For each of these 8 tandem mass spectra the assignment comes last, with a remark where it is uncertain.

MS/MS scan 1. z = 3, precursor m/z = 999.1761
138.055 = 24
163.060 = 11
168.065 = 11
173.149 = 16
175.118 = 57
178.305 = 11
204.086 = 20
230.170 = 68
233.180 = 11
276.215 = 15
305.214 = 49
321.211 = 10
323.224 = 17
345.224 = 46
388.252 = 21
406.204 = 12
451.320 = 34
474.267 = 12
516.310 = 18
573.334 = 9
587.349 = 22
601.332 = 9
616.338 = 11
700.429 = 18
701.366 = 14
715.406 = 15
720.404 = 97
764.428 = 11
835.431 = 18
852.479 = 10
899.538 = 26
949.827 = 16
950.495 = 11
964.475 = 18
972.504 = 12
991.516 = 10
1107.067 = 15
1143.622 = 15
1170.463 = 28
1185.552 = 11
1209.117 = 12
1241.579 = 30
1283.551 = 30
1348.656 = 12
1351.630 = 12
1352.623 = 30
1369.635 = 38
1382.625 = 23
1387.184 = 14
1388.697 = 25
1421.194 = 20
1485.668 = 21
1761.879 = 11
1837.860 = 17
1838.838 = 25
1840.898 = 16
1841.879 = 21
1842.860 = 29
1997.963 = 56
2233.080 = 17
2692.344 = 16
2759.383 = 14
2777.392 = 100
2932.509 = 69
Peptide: [+304.2071]-M[+15.9949]QAISNNK[+304.2071]DQGGYEDFVEGLR
Probability: 99%
Lower-ranked matches: none
Chemical formula: C116[13C]14H205N31[15N]4O43S
Identified fragments:
138.055 = 24 ?
163.060 = 11 ?
168.065 = 11 ?
173.149 = 16 ?
175.118 = 57 y1
178.305 = 11 ?
204.086 = 20 ?
230.170 = 68 ?
233.180 = 11 ?
276.215 = 15 ?
305.214 = 49 tag ion
321.211 = 10 ?
323.224 = 17 ?
345.224 = 46 y3
388.252 = 21 ?
406.204 = 12 ?
451.320 = 34 ?
474.267 = 12 y4
516.310 = 18 b2-CH4SO
573.334 = 9 y5
587.349 = 22 b3-CH4SO
601.332 = 9 ?
616.338 = 11 ?
700.429 = 18 b4-CH4SO
701.366 = 14 ?
715.406 = 15 ?
720.404 = 97 y6
764.428 = 11 b4
835.431 = 18 y7
852.479 = 10 ?
899.538 = 26 ?
949.827 = 16 ?
950.495 = 11 ?
964.475 = 18 y8
972.504 = 12 ?
991.516 = 10 ?
1107.067 = 15 ?
1143.622 = 15 ?
1170.463 = 28 ?
1185.552 = 11 ?
1209.117 = 12 ?
1241.579 = 30 y11
1283.551 = 30 ?
1348.656 = 12 ?
1351.630 = 12 y12-H2O
1352.623 = 30 y12-NH3
1369.635 = 38 y12
1382.625 = 23 ?
1387.184 = 14 ?
1388.697 = 25 ?
1421.194 = 20 ?
1485.668 = 21 ?
1761.879 = 11 ?
1837.860 = 17 ?
1838.838 = 25 ?
1840.898 = 16 ?
1841.879 = 21 ?
1842.860 = 29 ?
1997.963 = 56 ?
2233.080 = 17 ?
2692.344 = 16 ?
2759.383 = 14 ?
2777.392 = 100 ?
2932.509 = 69 ?

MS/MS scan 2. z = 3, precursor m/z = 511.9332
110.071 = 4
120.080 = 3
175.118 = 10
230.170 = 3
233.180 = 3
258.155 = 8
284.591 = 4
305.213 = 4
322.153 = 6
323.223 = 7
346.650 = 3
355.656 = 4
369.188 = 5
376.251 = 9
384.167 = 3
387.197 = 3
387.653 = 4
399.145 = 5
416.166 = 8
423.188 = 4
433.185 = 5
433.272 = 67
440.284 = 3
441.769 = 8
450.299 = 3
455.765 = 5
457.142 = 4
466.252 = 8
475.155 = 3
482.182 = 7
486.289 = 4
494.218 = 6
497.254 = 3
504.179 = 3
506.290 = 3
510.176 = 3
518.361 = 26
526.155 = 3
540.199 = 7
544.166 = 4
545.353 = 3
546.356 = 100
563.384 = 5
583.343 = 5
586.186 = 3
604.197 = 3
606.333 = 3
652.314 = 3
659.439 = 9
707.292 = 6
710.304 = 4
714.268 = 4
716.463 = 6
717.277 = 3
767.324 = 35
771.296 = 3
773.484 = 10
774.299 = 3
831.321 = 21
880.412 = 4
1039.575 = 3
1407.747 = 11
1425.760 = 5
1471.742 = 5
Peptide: [+304.2071]-AGLLGTLEEM[+15.9949]R + an aluminium ion in place of three protons (+23.958 Da) (site open)
Probability: 90%
Lower-ranked matches: none
Identified fragments:
110.071 = 4 ?
120.080 = 3 ?
175.118 = 10 y1
230.170 = 3 ?
233.180 = 3 ?
258.155 = 8 y2-CH4SO
284.591 = 4 ?
305.213 = 4 tag ion
322.153 = 6 y2
323.223 = 7 ?
346.650 = 3 ?
355.656 = 4 ?
369.188 = 5 ?
376.251 = 9 b1
384.167 = 3 ?
387.197 = 3 ?
387.653 = 4 ?
399.145 = 5 ?
416.166 = 8 ?
423.188 = 4 ?
433.185 = 5 ?
433.272 = 67 b2
440.284 = 3 ?
441.769 = 8 ?
450.299 = 3 ?
455.765 = 5 ?
457.142 = 4 y3-H2O
466.252 = 8 ?
475.155 = 3 y3
482.182 = 7 ?
486.289 = 4 ?
494.218 = 6 ?
497.254 = 3 ?
504.179 = 3 ?
506.290 = 3 ?
510.176 = 3 ?
518.361 = 26 a3
526.155 = 3 ?
540.199 = 7 y4-CH4SO
544.166 = 4 ?
545.353 = 3 ?
546.356 = 100 b3
563.384 = 5 ?
583.343 = 5 ?
586.186 = 3 y4-H2O
604.197 = 3 y4
606.333 = 3 ?
652.314 = 3 ?
659.439 = 9 b4
707.292 = 6 ?
710.304 = 4 ?
714.268 = 4 ?
716.463 = 6 b5
717.277 = 3 y5
767.324 = 35 ?
771.296 = 3 ?
773.484 = 10 ?
774.299 = 3 ?
831.321 = 21 ?
880.412 = 4 ?
1039.575 = 3 ?
1407.747 = 11 ?
1425.760 = 5 ?
1471.742 = 5 ?

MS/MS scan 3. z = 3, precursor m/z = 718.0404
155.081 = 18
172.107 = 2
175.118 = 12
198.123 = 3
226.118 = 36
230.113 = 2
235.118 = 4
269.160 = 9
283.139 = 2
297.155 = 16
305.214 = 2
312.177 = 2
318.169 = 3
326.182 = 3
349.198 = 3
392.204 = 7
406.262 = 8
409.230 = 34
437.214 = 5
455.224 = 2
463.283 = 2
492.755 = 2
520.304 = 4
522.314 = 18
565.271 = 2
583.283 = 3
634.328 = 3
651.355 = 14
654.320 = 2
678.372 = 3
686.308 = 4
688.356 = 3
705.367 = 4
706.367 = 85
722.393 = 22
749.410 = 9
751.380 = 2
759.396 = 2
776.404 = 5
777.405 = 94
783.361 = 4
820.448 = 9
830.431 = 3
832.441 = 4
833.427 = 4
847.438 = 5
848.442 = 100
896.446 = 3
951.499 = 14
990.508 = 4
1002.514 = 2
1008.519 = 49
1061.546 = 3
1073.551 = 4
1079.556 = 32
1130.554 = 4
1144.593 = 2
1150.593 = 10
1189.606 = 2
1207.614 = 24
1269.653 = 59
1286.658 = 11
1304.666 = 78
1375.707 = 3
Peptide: [+304.2071]-TGGDAAAPGAAGTQAELPHR
Probability: 99%
Lower-ranked matches: none
Chemical formula: C84[13C]7H147N27[15N]2O31
Identified fragments:
155.081 = 18 int PG
172.107 = 2 ?
175.118 = 12 y1
198.123 = 3 ?
226.118 = 36 int APG
230.113 = 2 int TQ
235.118 = 4 int PH
269.160 = 9 ?
283.139 = 2 ?
297.155 = 16 int AAPG
305.214 = 2 tag ion
312.177 = 2 y2
318.169 = 3 ?
326.182 = 3 y5++
349.198 = 3 ?
392.204 = 7 y3-NH3
406.262 = 8 b1
409.230 = 34 y3
437.214 = 5 ?
455.224 = 2 int PGAAGT
463.283 = 2 b2
492.755 = 2 ?
520.304 = 4 b3
522.314 = 18 y4
565.271 = 2 ?
583.283 = 3 ?
634.328 = 3 y5-NH3
651.355 = 14 y5
654.320 = 2 ?
678.372 = 3 a5
686.308 = 4 ?
688.356 = 3 y14++
705.367 = 4 y6-NH3
706.367 = 85 b5
722.393 = 22 y6
749.410 = 9 a6
751.380 = 2 ?
759.396 = 2 y16++
776.404 = 5 ?
777.405 = 94 b6
783.361 = 4 ?
820.448 = 9 a7
830.431 = 3 b7-H2O
832.441 = 4 y7-H2O
833.427 = 4 y7-NH3
847.438 = 5 ?
848.442 = 100 b7
896.446 = 3 ?
951.499 = 14 y8
990.508 = 4 y9-H2O
1002.514 = 2 b9
1008.519 = 49 y9
1061.546 = 3 y10-H2O
1073.551 = 4 b10
1079.556 = 32 y10
1130.554 = 4 ?
1144.593 = 2 b11
1150.593 = 10 y11
1189.606 = 2 y12-H2O
1207.614 = 24 y12
1269.653 = 59 ?
1286.658 = 11 y13-H2O
1304.666 = 78 y13
1375.707 = 3 y14

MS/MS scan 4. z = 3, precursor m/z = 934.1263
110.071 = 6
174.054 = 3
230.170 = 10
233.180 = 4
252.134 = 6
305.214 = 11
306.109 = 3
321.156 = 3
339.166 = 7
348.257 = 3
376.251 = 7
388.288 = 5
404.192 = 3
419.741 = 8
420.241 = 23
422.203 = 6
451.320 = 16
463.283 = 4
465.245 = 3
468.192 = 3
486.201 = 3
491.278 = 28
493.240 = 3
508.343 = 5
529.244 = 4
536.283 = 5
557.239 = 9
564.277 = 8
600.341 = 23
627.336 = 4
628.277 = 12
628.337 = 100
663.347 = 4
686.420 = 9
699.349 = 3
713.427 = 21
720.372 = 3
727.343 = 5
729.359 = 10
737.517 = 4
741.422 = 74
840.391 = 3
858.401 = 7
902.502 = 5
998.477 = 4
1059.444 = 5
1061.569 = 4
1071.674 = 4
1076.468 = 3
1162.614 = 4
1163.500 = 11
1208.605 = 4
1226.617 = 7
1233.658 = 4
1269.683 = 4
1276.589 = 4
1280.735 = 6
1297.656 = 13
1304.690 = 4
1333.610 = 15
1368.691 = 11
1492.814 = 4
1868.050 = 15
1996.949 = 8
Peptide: [+304.2071]-DAHLPP[+15.9949]GSMAAVGLSW[+31.9898]EEC[+45.9877]K[+304.2071]
Probability: 25%
Lower-ranked matches: [+304.2071]-DAHLPPGSM[+15.9949]AAVGLSW[+31.9898]EEC[+45.9877]K[+304.2071] - 15%; something unlisted - 60%
Too few site-determining ions to place the modification firmly.
Identified fragments under the best match:
110.071 = 6 immonium H
174.054 = 3 ?
230.170 = 10 ?
233.180 = 4 ?
252.134 = 6 ?
305.214 = 11 tag ion
306.109 = 3 int SW[+31.9898]
321.156 = 3 ?
339.166 = 7 ?
348.257 = 3 ?
376.251 = 7 ?
388.288 = 5 ?
404.192 = 3 ?
419.741 = 8 b5++
420.241 = 23 b1
422.203 = 6 ?
451.320 = 16 y1
463.283 = 4 a2
465.245 = 3 ?
468.192 = 3 ?
486.201 = 3 int PP[+15.9949]GSM
491.278 = 28 b2
493.240 = 3 ?
508.343 = 5 ?
529.244 = 4 ?
536.283 = 5 ?
557.239 = 9 int PP[+15.9949]GSMA
564.277 = 8 ?
600.341 = 23 a3
627.336 = 4 ?
628.277 = 12 ?
628.337 = 100 b3
663.347 = 4 ?
686.420 = 9 ?
699.349 = 3 ?
713.427 = 21 a4
720.372 = 3 ?
727.343 = 5 ?
729.359 = 10 y3
737.517 = 4 ?
741.422 = 74 b4
840.391 = 3 y4-H2O
858.401 = 7 y4
902.502 = 5 ?
998.477 = 4 ?
1059.444 = 5 y5-NH3
1061.569 = 4 ?
1071.674 = 4 ?
1076.468 = 3 y5
1162.614 = 4 ?
1163.500 = 11 y6
1208.605 = 4 b9-H2O
1226.617 = 7 b9
1233.658 = 4 ?
1269.683 = 4 ?
1276.589 = 4 y7
1280.735 = 6 ?
1297.656 = 13 b10
1304.690 = 4 ?
1333.610 = 15 y8
1368.691 = 11 b11
1492.814 = 4 ?
1868.050 = 15 ?
1996.949 = 8 ?

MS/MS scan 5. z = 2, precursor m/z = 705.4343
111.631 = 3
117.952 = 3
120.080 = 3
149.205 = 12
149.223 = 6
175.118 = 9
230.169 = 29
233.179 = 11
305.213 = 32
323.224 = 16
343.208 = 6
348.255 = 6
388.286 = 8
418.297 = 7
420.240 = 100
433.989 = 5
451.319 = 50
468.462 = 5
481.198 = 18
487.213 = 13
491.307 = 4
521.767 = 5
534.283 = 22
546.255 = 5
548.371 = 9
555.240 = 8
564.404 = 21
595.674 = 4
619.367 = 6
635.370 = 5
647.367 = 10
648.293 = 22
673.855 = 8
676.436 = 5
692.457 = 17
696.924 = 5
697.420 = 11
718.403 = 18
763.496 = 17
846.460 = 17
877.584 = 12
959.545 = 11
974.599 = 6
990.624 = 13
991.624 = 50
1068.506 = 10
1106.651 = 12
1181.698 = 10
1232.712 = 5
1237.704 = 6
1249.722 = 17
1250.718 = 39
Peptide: [+304.2071]-N[+0.9840]NIAQLK[+304.2071]
Probability: 99%
Lower-ranked matches: none
Chemical formula: C50[13C]14H110N12[15N]4O18
Identified fragments:
111.631 = 3 ?
117.952 = 3 ?
120.080 = 3 ?
149.205 = 12 ?
149.223 = 6 ?
175.118 = 9 ?
230.169 = 29 ?
233.179 = 11 ?
305.213 = 32 tag ion
323.224 = 16 ?
343.208 = 6 ?
348.255 = 6 ?
388.286 = 8 ?
418.297 = 7 ?
420.240 = 100 b1
433.989 = 5 ?
451.319 = 50 y1
468.462 = 5 ?
481.198 = 18 ?
487.213 = 13 ?
491.307 = 4 ?
521.767 = 5 ?
534.283 = 22 b2
546.255 = 5 ?
548.371 = 9 ?
555.240 = 8 ?
564.404 = 21 y2
595.674 = 4 ?
619.367 = 6 a3
635.370 = 5 ?
647.367 = 10 b3
648.293 = 22 ?
673.855 = 8 ?
676.436 = 5 ?
692.457 = 17 y3
696.924 = 5 precursor-NH3++
697.420 = 11 ?
718.403 = 18 b4
763.496 = 17 y4
846.460 = 17 b5
877.584 = 12 ?
959.545 = 11 b6
974.599 = 6 ?
990.624 = 13 y6
991.624 = 50 ?
1068.506 = 10 ?
1106.651 = 12 ?
1181.698 = 10 ?
1232.712 = 5 ?
1237.704 = 6 ?
1249.722 = 17 ?
1250.718 = 39 ?

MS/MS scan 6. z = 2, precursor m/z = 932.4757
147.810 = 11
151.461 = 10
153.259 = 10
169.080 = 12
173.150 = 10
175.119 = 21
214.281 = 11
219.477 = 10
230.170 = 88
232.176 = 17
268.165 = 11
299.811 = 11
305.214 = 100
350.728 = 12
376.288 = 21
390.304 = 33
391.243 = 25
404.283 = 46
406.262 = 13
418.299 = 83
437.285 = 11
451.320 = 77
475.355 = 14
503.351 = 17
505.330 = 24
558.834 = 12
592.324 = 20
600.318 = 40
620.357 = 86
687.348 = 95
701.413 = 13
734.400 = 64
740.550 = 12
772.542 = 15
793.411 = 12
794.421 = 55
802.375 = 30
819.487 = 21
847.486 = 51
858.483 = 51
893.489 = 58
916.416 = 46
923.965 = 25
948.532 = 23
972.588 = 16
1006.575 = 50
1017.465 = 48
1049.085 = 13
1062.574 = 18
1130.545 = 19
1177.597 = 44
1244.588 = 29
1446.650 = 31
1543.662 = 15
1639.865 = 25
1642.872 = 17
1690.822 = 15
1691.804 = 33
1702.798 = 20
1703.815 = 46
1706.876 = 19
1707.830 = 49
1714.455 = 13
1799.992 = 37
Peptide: [+304.2071]-LSDNLTNDSC[+45.9877]K[+304.2071]
Probability: 90%
Lower-ranked matches: none
Identified fragments:
147.810 = 11 ?
151.461 = 10 ?
153.259 = 10 ?
169.080 = 12 ?
173.150 = 10 ?
175.119 = 21 ?
214.281 = 11 ?
219.477 = 10 ?
230.170 = 88 ?
232.176 = 17 ?
268.165 = 11 ?
299.811 = 11 ?
305.214 = 100 tag ion
350.728 = 12 ?
376.288 = 21 ?
390.304 = 33 a1
391.243 = 25 ?
404.283 = 46 ?
406.262 = 13 ?
418.299 = 83 b1
437.285 = 11 ?
451.320 = 77 y1
475.355 = 14 ?
503.351 = 17 ?
505.330 = 24 b2
558.834 = 12 ?
592.324 = 20 ?
600.318 = 40 y2
620.357 = 86 b3
687.348 = 95 y3
701.413 = 13 ?
734.400 = 64 b4
740.550 = 12 ?
772.542 = 15 ?
793.411 = 12 ?
794.421 = 55 ?
802.375 = 30 y4
819.487 = 21 a5
847.486 = 51 b5
858.483 = 51 ?
893.489 = 58 ?
916.416 = 46 y5
923.965 = 25 precursor-NH3++
948.532 = 23 b6
972.588 = 16 ?
1006.575 = 50 ?
1017.465 = 48 y6
1049.085 = 13 ?
1062.574 = 18 b7
1130.545 = 19 y7
1177.597 = 44 b8
1244.588 = 29 y8
1446.650 = 31 y10
1543.662 = 15 ?
1639.865 = 25 ?
1642.872 = 17 ?
1690.822 = 15 ?
1691.804 = 33 ?
1702.798 = 20 ?
1703.815 = 46 ?
1706.876 = 19 ?
1707.830 = 49 ?
1714.455 = 13 ?
1799.992 = 37 ?

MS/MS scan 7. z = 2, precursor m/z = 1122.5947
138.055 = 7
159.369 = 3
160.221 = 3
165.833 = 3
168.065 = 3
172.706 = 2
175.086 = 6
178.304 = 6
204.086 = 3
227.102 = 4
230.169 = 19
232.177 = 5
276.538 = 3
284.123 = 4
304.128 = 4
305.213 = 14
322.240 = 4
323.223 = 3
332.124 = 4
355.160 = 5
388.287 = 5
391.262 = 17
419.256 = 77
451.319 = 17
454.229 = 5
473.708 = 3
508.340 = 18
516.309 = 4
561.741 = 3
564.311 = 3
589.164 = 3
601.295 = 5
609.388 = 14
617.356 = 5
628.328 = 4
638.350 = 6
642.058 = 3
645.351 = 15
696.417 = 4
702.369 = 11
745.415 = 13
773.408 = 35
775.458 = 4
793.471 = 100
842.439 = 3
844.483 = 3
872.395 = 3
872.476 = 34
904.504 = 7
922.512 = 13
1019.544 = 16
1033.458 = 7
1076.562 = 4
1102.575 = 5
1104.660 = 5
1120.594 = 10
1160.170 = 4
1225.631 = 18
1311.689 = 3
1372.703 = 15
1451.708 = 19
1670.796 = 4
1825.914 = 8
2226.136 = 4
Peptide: [+304.2071]-NPEGAVFTW[+15.9949]EPSTGK[+304.2071]
Probability: 90%
Lower-ranked matches: none
Chemical formula: C89[13C]14H156N20[15N]4O31
Identified fragments:
138.055 = 7 ?
159.369 = 3 ?
160.221 = 3 ?
165.833 = 3 ?
168.065 = 3 ?
172.706 = 2 ?
175.086 = 6 ?
178.304 = 6 ?
204.086 = 3 ?
227.102 = 4 int PE
230.169 = 19 ?
232.177 = 5 ?
276.538 = 3 ?
284.123 = 4 int PEG
304.128 = 4 int TW[+15.9949]
305.213 = 14 tag ion
322.240 = 4 ?
323.223 = 3 ?
332.124 = 4 int W[+15.9949]E
355.160 = 5 int PEGA
388.287 = 5 ?
391.262 = 17 a1
419.256 = 77 b1
451.319 = 17 y1
454.229 = 5 int PEGAV
473.708 = 3 ?
508.340 = 18 y2
516.309 = 4 b2
561.741 = 3 ?
564.311 = 3 ?
589.164 = 3 ?
601.295 = 5 int PEGAVF
609.388 = 14 y3
617.356 = 5 a3
628.328 = 4 b3-NH3
638.350 = 6 ?
642.058 = 3 ?
645.351 = 15 b3
696.417 = 4 y4
702.369 = 11 b4
745.415 = 13 a5
773.408 = 35 b5
775.458 = 4 y5-H2O
793.471 = 100 y5
842.439 = 3 ?
844.483 = 3 a6
872.395 = 3 ?
872.476 = 34 b6
904.504 = 7 y6-H2O
922.512 = 13 y6
1019.544 = 16 b7
1033.458 = 7 ?
1076.562 = 4 ?
1102.575 = 5 b8-H2O
1104.660 = 5 ?
1120.594 = 10 b8
1160.170 = 4 ?
1225.631 = 18 y8
1311.689 = 3 ?
1372.703 = 15 y9
1451.708 = 19 b10
1670.796 = 4 ?
1825.914 = 8 y14
2226.136 = 4 ?

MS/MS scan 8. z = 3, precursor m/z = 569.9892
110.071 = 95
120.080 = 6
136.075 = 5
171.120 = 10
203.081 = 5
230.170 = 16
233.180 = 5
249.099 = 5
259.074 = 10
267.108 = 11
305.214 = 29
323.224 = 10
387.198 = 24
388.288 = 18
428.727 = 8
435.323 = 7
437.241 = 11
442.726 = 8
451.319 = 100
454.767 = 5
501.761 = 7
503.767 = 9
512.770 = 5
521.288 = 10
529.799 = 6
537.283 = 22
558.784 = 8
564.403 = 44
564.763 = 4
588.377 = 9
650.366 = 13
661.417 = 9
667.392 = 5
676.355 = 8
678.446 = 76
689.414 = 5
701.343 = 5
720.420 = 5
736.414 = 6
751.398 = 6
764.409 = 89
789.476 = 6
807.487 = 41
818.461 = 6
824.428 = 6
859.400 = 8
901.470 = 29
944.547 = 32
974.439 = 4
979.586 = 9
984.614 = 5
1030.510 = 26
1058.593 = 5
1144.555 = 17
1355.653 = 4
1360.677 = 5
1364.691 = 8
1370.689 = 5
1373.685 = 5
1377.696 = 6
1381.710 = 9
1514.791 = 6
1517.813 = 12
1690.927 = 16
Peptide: not identified

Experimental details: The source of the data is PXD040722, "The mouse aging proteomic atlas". Source species: Mus musculus. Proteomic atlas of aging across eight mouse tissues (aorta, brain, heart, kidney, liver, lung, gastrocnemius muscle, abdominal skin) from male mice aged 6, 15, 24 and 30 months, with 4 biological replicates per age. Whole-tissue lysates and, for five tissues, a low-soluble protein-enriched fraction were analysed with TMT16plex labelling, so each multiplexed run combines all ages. Protein digestion was performed with trypsin. The instrument was Orbitrap Fusion Lumos.